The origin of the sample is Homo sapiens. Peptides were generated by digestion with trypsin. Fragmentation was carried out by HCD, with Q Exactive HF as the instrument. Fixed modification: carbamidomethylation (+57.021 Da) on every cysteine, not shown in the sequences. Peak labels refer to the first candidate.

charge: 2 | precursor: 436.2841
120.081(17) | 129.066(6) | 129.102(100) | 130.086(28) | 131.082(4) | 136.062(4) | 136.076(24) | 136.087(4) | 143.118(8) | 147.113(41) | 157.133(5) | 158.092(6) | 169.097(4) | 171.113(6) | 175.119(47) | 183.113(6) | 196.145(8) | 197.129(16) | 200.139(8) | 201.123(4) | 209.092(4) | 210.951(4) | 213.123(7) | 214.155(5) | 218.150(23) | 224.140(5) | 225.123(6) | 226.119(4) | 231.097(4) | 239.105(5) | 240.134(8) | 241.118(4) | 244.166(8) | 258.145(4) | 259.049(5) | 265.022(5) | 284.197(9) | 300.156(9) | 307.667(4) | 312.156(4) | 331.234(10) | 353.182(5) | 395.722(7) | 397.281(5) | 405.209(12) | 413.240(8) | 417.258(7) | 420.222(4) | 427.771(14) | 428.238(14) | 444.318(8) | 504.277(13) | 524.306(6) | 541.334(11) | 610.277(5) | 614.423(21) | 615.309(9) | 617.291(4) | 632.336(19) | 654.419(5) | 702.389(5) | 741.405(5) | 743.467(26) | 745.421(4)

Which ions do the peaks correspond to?
y1 +K	147.113
y2 +A	218.150
y3 +L	331.234
y4 +L	444.318
y6 +AV	614.423
y7 +E	743.467
b2 +KE	258.145
b5 +AVL	541.334
b6 +L	654.419
y1-H2O	129.102
y1-NH3	130.086
y2-H2O	200.139
y2-NH3	201.123
b2-H2O	240.134
b2-NH3	241.118
b3-NH3	312.156
b5-NH3	524.306
prec-NH3(2+)	427.771
internal-AVL	284.197
internal-EAV	300.156
internal-AVLL	397.281
internal-EAVL	413.240

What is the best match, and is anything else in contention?
KEAVLLAK
Chance of being right: 0.99

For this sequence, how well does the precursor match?
Calculated m/z: 436.2842; error: -0.2 ppm.

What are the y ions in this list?
y1, y2, y3, y4, y6 and y7.

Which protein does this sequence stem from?
Serine/threonine-protein kinase Nek3 (NEK3, P51956), residues 49 to 56.